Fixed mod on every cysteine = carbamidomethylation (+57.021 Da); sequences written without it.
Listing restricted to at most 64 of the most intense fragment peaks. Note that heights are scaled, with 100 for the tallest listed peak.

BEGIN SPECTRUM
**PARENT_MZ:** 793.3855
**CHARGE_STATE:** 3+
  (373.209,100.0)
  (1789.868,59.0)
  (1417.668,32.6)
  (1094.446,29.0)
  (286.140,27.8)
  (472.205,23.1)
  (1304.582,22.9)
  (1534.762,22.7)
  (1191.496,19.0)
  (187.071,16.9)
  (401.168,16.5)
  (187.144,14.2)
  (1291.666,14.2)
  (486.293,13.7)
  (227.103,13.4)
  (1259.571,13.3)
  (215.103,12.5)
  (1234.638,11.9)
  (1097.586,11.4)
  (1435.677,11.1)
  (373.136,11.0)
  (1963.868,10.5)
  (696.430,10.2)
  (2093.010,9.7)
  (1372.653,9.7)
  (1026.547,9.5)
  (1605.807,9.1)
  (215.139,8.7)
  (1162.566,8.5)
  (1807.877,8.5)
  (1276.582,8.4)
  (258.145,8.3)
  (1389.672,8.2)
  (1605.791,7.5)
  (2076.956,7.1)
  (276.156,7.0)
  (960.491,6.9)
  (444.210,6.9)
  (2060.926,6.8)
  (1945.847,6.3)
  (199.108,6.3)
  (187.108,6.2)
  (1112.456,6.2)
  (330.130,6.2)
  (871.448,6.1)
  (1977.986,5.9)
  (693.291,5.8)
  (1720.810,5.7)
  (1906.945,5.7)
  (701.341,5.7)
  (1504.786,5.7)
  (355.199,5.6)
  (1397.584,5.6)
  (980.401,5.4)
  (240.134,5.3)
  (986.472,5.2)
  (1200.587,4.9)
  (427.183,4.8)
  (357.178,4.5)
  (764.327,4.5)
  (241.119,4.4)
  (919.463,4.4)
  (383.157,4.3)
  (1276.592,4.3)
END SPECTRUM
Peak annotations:
276.156,y2
373.209,y3
187.108,y3 2+
486.293,y4
696.430,y6
1026.547,y9
1097.586,y10
1234.638,y11
1291.666,y12
1534.762,y14
1605.807,y15
1807.877,y16
1906.945,y17
1977.986,y18
2093.010,y19
187.071,b2
286.140,b3
401.168,b4
472.205,b5
355.199,y3-H2O
1789.868,y16-H2O
383.157,b4-H2O
258.145,a3
444.210,a5
199.108,int(PE-CO)
215.103,int(DV)
227.103,int(PE)
330.130,int(DVD)
Sequence: ADVDAVW[Oxidation]AGWGHASENPLLPEK (prob. 90%)
Modifications: oxidation on W7; Theoretical neutral mass: 2377.1339 Da; Error: +0.3 ppm; Intensity explained: 58%; Cleavages seen: 15 of 21; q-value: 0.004; Protein match: Acetyl-CoA carboxylase (ACC1, Q00955); Protein positions: 141-162; Taxon: Saccharomyces cerevisiae; Order not fixed by the main ion series: A1-D2, G9-W10, S14-N16, P17-L18, E21-K22

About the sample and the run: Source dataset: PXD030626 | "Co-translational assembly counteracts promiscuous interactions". organism=Saccharomyces cerevisiae. Recorded for this sample: material: affinity pull-down eluate. The peptides come from proteins digested with trypsin. The instrument was Orbitrap Fusion Lumos. Processing: isotope clusters collapsed and converted to charge 1; other peaks left as measured.